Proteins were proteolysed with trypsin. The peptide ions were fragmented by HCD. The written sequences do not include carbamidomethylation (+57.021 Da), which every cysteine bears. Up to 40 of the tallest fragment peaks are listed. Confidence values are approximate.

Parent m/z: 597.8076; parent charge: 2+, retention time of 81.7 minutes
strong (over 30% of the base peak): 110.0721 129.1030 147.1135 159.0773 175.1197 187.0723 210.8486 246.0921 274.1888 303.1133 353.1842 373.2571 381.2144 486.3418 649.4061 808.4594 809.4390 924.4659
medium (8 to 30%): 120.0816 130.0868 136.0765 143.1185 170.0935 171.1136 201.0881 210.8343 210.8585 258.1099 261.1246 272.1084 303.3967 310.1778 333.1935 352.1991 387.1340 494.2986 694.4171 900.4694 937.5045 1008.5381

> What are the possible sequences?
DAAENSLIAYK (confidence 99%)

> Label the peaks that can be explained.
| m/z | ion |
|---|---|
| 129.1030 | y1-H2O |
| 130.0868 | y1-NH3 |
| 136.0765 | Y immonium |
| 147.1135 | y1 |
| 159.0773 | a2 |
| 187.0723 | b2 |
| 258.1099 | b3 |
| 310.1778 | y2 |
| 381.2144 | y3 |
| 494.2986 | y4 |
| 694.4171 | y6 |
| 808.4594 | y7 |
| 937.5045 | y8 |
| 1008.5381 | y9 |

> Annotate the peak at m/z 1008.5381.
For m/z 1008.5381, the assignment is y9: the last 9 residues (AENSLIAYK), charge 1+.

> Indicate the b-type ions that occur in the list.
b2 and b3.